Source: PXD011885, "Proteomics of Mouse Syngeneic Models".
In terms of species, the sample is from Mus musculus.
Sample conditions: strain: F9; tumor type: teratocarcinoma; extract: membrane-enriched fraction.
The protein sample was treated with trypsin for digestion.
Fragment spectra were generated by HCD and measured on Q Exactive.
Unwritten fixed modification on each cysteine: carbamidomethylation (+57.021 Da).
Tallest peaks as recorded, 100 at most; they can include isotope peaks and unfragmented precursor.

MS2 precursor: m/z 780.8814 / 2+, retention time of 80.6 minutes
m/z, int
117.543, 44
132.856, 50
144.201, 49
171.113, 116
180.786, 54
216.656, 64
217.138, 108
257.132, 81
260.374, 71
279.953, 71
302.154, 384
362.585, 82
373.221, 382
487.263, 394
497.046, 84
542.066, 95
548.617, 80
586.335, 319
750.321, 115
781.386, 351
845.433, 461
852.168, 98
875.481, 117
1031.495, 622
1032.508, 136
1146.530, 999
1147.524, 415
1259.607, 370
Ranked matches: {"IGMIDGECVVNPTR": "99%"}
Modified residues: only the fixed ones
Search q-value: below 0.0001
Protein match: Polyribonucleotide nucleotidyltransferase 1, mitochondrial (Pnpt1, Q8K1R3)
Species: Mus musculus
Residues the ladder does not order: I1-G2, G6-E7, C8-V9, P12-R14
Fragment assignments:
ion	m/z
b2	171.113
b3	302.154
y3	373.221
y4	487.263
y5	586.335
y7	845.433
y9	1031.495
y10	1146.530
y10 isotope	1147.524
y11	1259.607